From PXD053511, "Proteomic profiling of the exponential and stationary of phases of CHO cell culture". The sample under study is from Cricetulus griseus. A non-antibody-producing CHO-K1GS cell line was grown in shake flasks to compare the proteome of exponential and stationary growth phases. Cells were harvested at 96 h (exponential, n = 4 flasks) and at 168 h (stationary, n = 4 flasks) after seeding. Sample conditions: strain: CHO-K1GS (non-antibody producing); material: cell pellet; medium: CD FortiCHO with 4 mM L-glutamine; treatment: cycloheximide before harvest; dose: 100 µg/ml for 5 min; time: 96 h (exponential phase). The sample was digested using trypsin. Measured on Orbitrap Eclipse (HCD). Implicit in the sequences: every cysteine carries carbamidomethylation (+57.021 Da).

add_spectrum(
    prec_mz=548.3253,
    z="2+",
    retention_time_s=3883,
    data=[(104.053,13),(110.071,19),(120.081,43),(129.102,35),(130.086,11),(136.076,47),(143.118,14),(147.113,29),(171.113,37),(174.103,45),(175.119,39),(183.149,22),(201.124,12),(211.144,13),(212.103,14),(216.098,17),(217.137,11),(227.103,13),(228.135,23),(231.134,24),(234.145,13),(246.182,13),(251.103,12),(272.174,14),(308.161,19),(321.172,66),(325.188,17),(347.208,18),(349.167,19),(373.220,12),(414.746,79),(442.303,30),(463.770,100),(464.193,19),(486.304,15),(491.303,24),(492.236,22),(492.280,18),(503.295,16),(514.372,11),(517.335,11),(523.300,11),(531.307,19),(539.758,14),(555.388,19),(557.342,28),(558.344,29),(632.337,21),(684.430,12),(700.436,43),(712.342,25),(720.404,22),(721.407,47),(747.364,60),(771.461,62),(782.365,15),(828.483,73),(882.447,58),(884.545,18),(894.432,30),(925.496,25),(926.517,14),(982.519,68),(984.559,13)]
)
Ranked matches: {"NPLSELPVVK": 0.99}
Modified residues: none; Chemical formula: C50H86N12O15; Monoisotopic mass: 1094.6336 Da; Intensity explained: 17%; Cleavages seen: 8 of 9; Protein match: Low-density lipoprotein receptor-related protein 8 (Lrp8, A0A9J7FEE4); Residues: 990-999; Stretches of unproven order: P7-V8
Labelled peaks: 147.113: y1, 246.182: y2, 442.303: y4, 555.388: y5, 684.430: y6, 771.461: y7, 884.545: y8, 491.303: y9++, 212.103: b2, 325.188: b3, 129.102: y1-H2O, 130.086: y1-NH3, 308.161: b3-NH3